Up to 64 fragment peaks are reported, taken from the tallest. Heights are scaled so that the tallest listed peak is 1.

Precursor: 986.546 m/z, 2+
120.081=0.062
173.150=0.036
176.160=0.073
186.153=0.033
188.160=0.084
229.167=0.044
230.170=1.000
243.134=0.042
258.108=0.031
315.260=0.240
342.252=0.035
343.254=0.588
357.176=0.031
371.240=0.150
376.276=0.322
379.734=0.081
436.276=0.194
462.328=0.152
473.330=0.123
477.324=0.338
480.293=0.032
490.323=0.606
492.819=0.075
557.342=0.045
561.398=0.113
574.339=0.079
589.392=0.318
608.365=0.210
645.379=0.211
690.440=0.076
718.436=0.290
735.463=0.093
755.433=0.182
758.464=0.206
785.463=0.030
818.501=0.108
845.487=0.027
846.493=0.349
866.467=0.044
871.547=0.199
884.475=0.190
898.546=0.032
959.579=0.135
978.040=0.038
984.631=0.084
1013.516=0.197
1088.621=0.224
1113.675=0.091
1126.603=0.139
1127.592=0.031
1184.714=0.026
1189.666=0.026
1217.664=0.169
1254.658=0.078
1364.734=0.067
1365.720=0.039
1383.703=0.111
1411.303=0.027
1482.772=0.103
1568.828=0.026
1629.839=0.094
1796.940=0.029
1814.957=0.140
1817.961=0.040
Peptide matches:
#1 (+229.16)-LFVEQLEEFMTK(+229.16) (0.99)
PTMs: a TMT 6/10/11-plex tag on the N-terminus and a TMT 6/10/11-plex tag on K12; Calculated monoisotopic mass: 1971.0793 Da; Share of listed intensity explained: 73%; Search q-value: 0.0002; Taxon: Homo sapiens; Observed mass: 1971.077 Da; Order taken from the database: none
Peak annotations: imm(F) 120.081 | cleaved tag 230.170 | internal LE 243.134 | internal EQ 258.108 | a1 315.260 | b1 343.254 | internal VEQ 357.176 | y1 376.276 | a2 462.328 | y2 477.324 | b2 490.323 | a3 561.398 | b3 589.392 | y3 608.365 | a4 690.440 | b4 718.436 | y4 755.433 | a5 818.501 | b5 846.493 | y5-H2O 866.467 | y5 884.475 | b6 959.579 | parent-NH3 2+ 978.040 | y6 1013.516 | b7 1088.621 | y7 1126.603 | a8 1189.666 | b8 1217.664 | y8 1254.658 | b9 1364.734 | y9 1383.703 | y10 1482.772 | y11 1629.839

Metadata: organism=Homo sapiens. The sample: material: lung tissue; clinical group: never-smoker lung adenocarcinoma without EGFR or ALK alteration; extract: tryptic peptides, high-pH reversed-phase fraction, global proteome; fraction: 16. Enzyme used for proteolysis: trypsin. How were the spectra acquired? On Q Exactive, using HCD.